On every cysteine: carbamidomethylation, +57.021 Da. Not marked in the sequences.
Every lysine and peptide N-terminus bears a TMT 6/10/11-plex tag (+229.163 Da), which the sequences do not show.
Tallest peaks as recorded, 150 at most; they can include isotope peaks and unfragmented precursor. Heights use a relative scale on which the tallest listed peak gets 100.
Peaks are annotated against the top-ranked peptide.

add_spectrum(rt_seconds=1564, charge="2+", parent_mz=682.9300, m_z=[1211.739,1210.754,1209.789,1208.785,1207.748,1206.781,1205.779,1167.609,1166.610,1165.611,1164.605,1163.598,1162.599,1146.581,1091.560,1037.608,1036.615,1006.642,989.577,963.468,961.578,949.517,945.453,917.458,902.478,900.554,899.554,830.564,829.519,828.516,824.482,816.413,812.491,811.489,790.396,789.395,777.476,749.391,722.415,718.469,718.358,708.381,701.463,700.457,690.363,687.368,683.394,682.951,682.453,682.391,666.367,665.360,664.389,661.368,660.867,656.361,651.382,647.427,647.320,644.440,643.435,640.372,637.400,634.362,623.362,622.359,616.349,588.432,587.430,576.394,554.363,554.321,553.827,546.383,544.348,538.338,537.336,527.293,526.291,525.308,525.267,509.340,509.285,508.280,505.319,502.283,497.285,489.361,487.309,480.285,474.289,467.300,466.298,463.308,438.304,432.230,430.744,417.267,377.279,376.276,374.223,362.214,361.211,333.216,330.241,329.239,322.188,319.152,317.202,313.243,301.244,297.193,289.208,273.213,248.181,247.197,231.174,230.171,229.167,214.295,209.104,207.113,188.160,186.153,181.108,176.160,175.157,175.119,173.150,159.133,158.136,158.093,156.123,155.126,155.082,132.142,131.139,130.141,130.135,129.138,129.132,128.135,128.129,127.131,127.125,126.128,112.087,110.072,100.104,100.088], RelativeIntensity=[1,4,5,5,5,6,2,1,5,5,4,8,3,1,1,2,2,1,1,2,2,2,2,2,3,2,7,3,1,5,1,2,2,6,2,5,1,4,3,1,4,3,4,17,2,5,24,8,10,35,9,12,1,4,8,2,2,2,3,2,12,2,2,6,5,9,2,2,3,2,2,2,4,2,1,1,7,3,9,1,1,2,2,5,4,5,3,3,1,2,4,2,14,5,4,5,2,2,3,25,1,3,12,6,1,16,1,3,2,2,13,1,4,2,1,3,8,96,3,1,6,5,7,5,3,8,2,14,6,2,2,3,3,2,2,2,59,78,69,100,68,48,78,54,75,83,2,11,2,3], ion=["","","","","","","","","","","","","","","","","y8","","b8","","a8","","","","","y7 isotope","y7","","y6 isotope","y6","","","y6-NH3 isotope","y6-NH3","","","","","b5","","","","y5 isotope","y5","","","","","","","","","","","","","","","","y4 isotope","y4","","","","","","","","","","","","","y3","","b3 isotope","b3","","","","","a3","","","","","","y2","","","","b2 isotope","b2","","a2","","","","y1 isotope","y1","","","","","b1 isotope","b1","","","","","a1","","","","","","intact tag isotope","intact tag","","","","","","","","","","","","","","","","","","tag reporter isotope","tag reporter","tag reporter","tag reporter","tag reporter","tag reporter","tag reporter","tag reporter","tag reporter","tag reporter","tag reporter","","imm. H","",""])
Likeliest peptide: VHAQGPGLK - confident
PTMs: only the fixed ones; Chemical formula: C56[13C]8H107N15[15N]2O15; Calculated monoisotopic mass: 1363.8342 Da; Mass error: +8.3 ppm; Bonds covered: 8 of 8; From protein: Filamin-B (Flnb, Q80X90); Protein positions: 1331-1339; Stretches of unproven order: none

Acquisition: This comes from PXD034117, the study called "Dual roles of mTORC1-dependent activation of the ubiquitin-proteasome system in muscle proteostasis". Sample organism: Mus musculus. Conditions of this sample: material: skeletal muscle. Proteins were proteolysed with trypsin. The peptides were measured on Q Exactive HF.